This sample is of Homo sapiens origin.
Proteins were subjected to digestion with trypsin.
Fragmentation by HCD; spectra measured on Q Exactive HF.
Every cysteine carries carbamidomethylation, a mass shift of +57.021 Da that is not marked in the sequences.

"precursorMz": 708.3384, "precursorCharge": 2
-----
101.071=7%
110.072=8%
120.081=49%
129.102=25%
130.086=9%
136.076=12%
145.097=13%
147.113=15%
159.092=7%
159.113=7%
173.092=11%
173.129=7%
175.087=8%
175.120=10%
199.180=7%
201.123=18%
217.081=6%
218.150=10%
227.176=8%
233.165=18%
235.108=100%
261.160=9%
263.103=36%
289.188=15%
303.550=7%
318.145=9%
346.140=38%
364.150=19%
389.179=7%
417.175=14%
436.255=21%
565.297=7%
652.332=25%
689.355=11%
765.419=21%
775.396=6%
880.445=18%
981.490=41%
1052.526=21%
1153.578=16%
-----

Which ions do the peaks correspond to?
147.113 is y1, 218.150 is y2, 289.188 is y3, 436.255 is y4, 565.297 is y5, 652.332 is y6, 765.419 is y7, 880.445 is y8, 981.490 is y9, 1052.526 is y10, 1153.578 is y11, 263.103 is b2, 364.150 is b3, 129.102 is y1-H2O, 130.086 is y1-NH3, 201.123 is y2-NH3, 346.140 is b3-H2O, 417.175 is b4-H2O, 235.108 is a2, 145.097 is int(TA-CO), 173.092 is int(TA), 217.081 is int(TD), 120.081 is imm. F

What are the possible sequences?
DFTATDLSEFAAK - confident

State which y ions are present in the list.
y1, y2, y3, y4, y5, y6, y7, y8, y9, y10 and y11.